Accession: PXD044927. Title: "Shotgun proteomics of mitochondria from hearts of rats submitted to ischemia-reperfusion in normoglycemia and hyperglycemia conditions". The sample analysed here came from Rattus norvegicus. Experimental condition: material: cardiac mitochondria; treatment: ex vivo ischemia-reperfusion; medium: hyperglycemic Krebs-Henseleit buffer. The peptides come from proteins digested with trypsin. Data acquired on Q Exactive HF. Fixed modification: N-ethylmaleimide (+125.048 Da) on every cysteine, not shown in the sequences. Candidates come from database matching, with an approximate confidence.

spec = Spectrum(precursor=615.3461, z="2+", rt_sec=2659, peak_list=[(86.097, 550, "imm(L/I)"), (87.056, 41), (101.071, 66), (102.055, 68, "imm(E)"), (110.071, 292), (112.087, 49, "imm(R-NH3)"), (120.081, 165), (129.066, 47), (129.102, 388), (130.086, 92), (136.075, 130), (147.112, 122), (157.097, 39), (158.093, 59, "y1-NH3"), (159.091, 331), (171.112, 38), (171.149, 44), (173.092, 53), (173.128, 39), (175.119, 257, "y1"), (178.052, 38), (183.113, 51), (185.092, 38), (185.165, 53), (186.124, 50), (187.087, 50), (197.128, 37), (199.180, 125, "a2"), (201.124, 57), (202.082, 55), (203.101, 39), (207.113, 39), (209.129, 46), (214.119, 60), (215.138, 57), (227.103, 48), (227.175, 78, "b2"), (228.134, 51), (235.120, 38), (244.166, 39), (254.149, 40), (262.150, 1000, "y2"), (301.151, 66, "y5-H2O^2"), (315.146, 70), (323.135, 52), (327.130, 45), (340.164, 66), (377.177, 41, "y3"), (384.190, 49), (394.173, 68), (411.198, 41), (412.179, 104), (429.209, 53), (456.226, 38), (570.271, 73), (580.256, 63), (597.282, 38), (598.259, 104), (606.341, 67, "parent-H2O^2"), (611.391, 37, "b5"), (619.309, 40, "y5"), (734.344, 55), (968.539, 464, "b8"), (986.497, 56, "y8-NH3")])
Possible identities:
1. LLLRDLEDSR - almost certain
Formula: C52H92N16O18
Source protein: NLR family member X1 (Nlrx1, Q5FVQ8)
Position in protein: 933-942
Protein's organism: Rattus norvegicus
Precursor neutral mass: 1228.678 Da
Residues the ladder does not order: L3-D5, L6-E7